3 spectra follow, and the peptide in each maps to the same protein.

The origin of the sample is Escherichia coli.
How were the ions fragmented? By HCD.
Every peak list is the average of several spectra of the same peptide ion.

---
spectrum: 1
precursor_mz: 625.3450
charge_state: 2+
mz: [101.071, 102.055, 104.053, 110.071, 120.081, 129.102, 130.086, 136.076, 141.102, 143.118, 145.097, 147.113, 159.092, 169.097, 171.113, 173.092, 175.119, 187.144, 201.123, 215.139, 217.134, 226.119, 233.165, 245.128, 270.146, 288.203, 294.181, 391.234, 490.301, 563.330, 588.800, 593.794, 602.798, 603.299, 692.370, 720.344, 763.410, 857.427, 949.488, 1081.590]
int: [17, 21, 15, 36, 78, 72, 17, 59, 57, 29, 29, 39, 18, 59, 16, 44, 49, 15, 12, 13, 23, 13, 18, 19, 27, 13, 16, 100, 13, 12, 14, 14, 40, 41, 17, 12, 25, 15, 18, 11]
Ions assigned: [(147.113, "y1"), (294.181, "y2"), (391.234, "y3"), (490.301, "y4"), (1081.590, "y9"), (169.097, "b2"), (270.146, "b3"), (129.102, "y1-H2O"), (130.086, "y1-NH3"), (141.102, "a2"), (145.097, "int. AT-CO"), (173.092, "int. AT"), (187.144, "int. TL-CO"), (215.139, "int. TL"), (217.134, "int. PF-CO"), (245.128, "int. PF"), (120.081, "immonium F"), (136.076, "immonium Y")]
What it could be:
1. PATLDYVVPFK: very high

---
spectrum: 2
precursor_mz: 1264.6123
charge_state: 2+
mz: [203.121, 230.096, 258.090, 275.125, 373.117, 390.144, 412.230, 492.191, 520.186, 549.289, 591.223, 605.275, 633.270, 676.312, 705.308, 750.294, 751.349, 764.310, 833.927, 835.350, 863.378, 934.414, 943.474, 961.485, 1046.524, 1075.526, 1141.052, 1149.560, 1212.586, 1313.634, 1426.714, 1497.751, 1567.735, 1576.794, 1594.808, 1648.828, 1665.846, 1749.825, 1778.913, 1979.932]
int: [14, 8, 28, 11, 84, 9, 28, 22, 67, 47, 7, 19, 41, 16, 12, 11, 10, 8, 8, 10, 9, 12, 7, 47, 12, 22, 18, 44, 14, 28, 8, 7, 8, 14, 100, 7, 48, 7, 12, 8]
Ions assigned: [(412.230, "y3"), (549.289, "y4"), (751.349, "y6"), (961.485, "y8"), (1075.526, "y9"), (1212.586, "y10"), (1313.634, "y11"), (1426.714, "y12"), (1497.751, "y13"), (1594.808, "y14"), (1665.846, "y15"), (1778.913, "y16"), (1149.560, "y20^2+"), (750.294, "b6"), (863.378, "b7"), (934.414, "b8"), (1567.735, "b14"), (1979.932, "b18"), (943.474, "y8-H2O"), (1576.794, "y14-H2O"), (1648.828, "y15-NH3"), (1141.052, "y20-NH3^2+"), (203.121, "a2"), (230.096, "int. PC(+57.02)-CO"), (258.090, "int. PC(+57.02)"), (275.125, "int. HH"), (373.117, "int. PC(+57.02)D"), (520.186, "int. PC(+57.02)DF"), (633.270, "int. PC(+57.02)DFI")]
What it could be:
1. MVPC(+57.02)DFIAPAITHNPLSDHHQK: very high

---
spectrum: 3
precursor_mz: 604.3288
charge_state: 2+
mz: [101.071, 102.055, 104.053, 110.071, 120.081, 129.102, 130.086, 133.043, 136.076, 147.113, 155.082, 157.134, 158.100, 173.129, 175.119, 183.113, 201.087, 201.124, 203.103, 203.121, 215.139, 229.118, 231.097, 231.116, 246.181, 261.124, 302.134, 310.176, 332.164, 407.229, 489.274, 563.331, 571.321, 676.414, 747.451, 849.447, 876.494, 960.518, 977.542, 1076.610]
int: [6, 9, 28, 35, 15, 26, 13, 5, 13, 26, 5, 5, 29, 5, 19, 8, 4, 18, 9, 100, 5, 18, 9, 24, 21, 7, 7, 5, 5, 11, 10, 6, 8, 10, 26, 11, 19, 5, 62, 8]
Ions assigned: [(147.113, "y1"), (310.176, "y2"), (407.229, "y3"), (563.331, "y4"), (676.414, "y5"), (747.451, "y6"), (876.494, "y7"), (977.542, "y8"), (489.274, "y8^2+"), (1076.610, "y9"), (231.116, "b2"), (332.164, "b3"), (129.102, "y1-H2O"), (130.086, "y1-NH3"), (960.518, "y8-NH3"), (203.121, "a2"), (173.129, "int. VT-CO"), (183.113, "int. VT-H2O"), (201.087, "int. EA"), (201.124, "int. VT"), (203.103, "int. TE-CO"), (231.097, "int. TE"), (261.124, "int. PY"), (302.134, "int. TEA"), (102.055, "immonium E"), (104.053, "immonium M"), (136.076, "immonium Y")]
What it could be:
1. MVTEALRPYK: very high

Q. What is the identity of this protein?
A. Glucose-6-phosphate isomerase (pgi, P0A6T1).

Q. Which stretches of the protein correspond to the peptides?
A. MVTEALRPYK (164-173), MVPCDFIAPAITHNPLSDHHQK (398-419), PATLDYVVPFK (451-461).

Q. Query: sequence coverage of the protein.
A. That is 43 of 549 residues, so 8%.